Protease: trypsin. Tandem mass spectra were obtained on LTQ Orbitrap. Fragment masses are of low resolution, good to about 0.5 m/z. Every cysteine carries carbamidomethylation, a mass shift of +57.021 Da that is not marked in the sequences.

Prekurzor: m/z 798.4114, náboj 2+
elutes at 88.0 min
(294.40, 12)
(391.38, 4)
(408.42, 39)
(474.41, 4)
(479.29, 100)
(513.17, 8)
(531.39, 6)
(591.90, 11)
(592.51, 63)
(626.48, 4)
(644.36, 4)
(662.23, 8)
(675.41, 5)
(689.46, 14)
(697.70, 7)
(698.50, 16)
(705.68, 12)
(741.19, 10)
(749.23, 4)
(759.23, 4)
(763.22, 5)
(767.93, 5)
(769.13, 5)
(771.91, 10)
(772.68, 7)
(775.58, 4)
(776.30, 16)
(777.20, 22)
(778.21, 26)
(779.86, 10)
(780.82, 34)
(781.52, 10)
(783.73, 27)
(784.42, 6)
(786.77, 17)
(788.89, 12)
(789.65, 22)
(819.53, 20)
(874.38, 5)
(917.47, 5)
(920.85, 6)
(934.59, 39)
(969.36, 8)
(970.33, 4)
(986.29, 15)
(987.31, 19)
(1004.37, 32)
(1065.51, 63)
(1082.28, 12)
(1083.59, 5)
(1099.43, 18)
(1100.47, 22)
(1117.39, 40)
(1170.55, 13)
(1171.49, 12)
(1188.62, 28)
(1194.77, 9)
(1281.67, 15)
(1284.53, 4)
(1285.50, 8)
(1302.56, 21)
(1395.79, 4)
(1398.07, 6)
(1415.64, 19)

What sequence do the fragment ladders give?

A neutral mass of 1594.808 Da follows from the precursor at m/z 798.4114 with charge 2+.

From a start of water plus a proton (19.018), the y ions read from the C-terminal end:
y2 294.40: +275.38 = a gap that could be C(+57.02) + D, or F + K/Q, or K/Q + M(+15.99)
y3 408.42: +114.02 = N
y4 479.29: +70.87 = A
y5 592.51: +113.22 = L/I
y6 705.68: +113.17 = L/I
y7 819.53: +113.85 = N
y8 934.59: +115.06 = D
y9 1065.51: +130.92 = M
y10 1194.77: +129.26 = E
y11 1281.67: +86.90 = S
y12 1395.79: +114.12 = N
Step from the final y ion to the whole peptide (MH+): 200.03 = a gap that could be A + E, or L/I + S, or T + V

The b series goes from the N-terminus, and its starting value is a proton (1.007):
b(n) 531.39: +530.38 = a gap that this step does not resolve
b(n) 662.23: +130.84 = M
b(n) 777.20: +114.97 = D
b(n) 1004.37: +227.17 = a gap that could be A + R, or K/Q + V, or L/I + N
b(n) 1117.39: +113.02 = L/I
b(n) 1188.62: +71.23 = A
b(n) 1302.56: +113.94 = N
b(n) 1415.64: +113.08 = L/I
The whole peptide (MH+ - H2O) lies 162.16 above the last b ion, matching a gap that this step does not resolve

From these steps alone: <200.03>NSEMDNLLANL<162.16>. Mass does not tell L from I, so L stands for either.

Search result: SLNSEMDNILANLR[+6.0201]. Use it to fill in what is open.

SL accounts for the 200.03 gap (calc. 200.116).
R[+6.0201] accounts for the 162.16 gap (calc. 162.121).
Its calculated mass is 1594.808 Da, and the precursor gives 1594.808.

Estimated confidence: almost certain
Marked peaks: y2 = 294.40 | y3-NH3 = 391.38 | y3 = 408.42 | y4 = 479.29 | b5-H2O = 513.17 | b5 = 531.39 | y5 = 592.51 | b6-H2O = 644.36 | b6 = 662.23 | y12-H2O^2 = 689.46 | y12^2 = 698.50 | y6 = 705.68 | a7 = 749.23 | b7-H2O = 759.23 | b7 = 777.20 | prec-H2O^2 = 789.65 | y7 = 819.53 | b8-NH3 = 874.38 | y8-NH3 = 917.47 | y8 = 934.59 | b9-H2O = 986.29 | b9-NH3 = 987.31 | b9 = 1004.37 | y9 = 1065.51 | b10-H2O = 1099.43 | b10-NH3 = 1100.47 | b10 = 1117.39 | b11-H2O = 1170.55 | b11 = 1188.62 | y10 = 1194.77 | y11 = 1281.67 | b12-H2O = 1284.53 | b12-NH3 = 1285.50 | b12 = 1302.56 | y12 = 1395.79 | b13 = 1415.64